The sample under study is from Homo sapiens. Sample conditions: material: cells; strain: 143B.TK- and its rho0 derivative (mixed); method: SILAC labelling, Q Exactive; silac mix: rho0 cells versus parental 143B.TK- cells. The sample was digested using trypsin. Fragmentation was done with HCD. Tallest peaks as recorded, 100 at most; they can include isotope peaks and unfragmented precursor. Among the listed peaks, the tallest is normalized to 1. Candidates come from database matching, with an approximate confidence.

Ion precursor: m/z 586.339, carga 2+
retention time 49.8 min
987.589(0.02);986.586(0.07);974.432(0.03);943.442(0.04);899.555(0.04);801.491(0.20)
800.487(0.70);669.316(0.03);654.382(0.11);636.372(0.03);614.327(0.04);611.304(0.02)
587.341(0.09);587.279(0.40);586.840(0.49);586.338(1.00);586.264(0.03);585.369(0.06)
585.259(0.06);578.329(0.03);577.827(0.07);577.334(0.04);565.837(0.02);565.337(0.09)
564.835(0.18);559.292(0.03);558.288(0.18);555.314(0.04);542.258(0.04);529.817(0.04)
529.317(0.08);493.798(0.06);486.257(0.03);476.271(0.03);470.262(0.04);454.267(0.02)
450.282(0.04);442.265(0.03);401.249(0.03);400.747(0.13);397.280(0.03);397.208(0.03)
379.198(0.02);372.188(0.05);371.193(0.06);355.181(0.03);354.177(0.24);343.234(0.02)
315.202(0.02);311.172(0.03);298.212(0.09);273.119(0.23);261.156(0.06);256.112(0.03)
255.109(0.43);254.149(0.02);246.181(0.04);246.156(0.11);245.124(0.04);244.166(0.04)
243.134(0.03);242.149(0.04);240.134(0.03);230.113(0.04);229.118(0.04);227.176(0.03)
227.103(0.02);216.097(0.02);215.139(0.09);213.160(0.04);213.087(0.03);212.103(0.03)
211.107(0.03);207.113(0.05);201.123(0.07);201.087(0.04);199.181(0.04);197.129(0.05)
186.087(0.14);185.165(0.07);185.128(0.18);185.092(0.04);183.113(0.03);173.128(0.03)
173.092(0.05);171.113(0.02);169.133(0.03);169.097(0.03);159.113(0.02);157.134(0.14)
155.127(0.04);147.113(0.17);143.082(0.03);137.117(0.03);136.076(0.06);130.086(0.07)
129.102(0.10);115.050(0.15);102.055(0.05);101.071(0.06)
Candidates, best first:
1. (+43.01)-AASVPKVETVK: 0.99
PTMs: carbamylation on the N-terminus
Formula: C51H90N14O17
Monoisotopic mass: 1170.6608 Da
Share of listed intensity explained: 63%
From protein: Eukaryotic translation initiation factor 5 (EIF5, P55010)
Residues: 408-418
Species: Homo sapiens
Neutral mass: 1170.663 Da
Order not fixed by the main ion series: P5-V7, E8-T9
Fragment annotation:
147.113 → y1
246.181 → y2
476.271 → y4
800.487 → y7
400.747 → y7(2+)
899.555 → y8
450.282 → y8(2+)
986.586 → y9
493.798 → y9(2+)
529.317 → y10(2+)
115.050 → b1
186.087 → b2
273.119 → b3
372.188 → b4
129.102 → y1-18
130.086 → y1-17
255.109 → b3-18
354.177 → b4-18
245.124 → a3
577.334 → prec-18(2+)
577.827 → prec-17(2+)
586.338 → prec(2+)
169.133 → int(VP-28)
173.128 → int(TV-28)
183.113 → int(TV-18)
197.129 → int(VP)
201.123 → int(TV)
211.107 → int(VE-18)
229.118 → int(VE)
454.267 → int(PKVE)
555.314 → int(PKVET)
654.382 → int(PKVETV)
102.055 → immonium E
256.112 → b3-18+i
355.181 → b4-18+i
401.249 → y7(2+)+i
529.817 → y10(2+)+i
578.329 → prec-17(2+)+i
586.840 → prec(2+)+i
587.341 → prec(2+)+2i
801.491 → y7+i
987.589 → y9+i